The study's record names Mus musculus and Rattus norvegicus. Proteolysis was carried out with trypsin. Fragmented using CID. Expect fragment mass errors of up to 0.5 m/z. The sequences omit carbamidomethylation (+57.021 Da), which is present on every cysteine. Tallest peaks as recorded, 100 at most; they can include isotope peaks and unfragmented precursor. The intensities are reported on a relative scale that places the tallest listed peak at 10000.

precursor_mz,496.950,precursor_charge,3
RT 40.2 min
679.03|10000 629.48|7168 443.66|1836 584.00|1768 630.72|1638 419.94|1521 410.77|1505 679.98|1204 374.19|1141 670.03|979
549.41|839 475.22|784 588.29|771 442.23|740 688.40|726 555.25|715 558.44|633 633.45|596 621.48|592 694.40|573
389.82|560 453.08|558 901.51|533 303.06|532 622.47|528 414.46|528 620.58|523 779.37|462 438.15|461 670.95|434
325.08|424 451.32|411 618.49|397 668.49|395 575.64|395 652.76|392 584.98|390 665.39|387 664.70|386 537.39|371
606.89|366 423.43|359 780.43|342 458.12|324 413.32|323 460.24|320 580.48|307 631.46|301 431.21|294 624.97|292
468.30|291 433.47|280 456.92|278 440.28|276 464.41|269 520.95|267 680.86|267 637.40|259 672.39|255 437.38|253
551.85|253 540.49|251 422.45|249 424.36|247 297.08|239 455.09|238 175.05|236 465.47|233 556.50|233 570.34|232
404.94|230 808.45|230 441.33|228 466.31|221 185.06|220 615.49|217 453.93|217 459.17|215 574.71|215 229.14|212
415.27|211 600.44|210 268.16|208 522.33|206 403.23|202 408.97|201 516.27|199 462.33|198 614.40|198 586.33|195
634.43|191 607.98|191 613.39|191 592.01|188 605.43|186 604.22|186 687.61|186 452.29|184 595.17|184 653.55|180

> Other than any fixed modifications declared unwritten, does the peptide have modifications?
The answer is no.

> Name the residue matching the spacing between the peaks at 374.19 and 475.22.
The step is 101.03; threonine (T) has residue mass 101.05 and matches it.

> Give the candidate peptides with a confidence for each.
IDTKITTQITAGAR
Probability: 99%
Next best: none

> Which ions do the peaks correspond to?
y1 175.05
y3 303.06
y4 374.19
y5 475.22
b10-18^2 549.41
y6-18 570.34
y6 588.29
b6 672.39
b8 901.51

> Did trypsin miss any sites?
Cleavage did not occur after K4; the total is 1.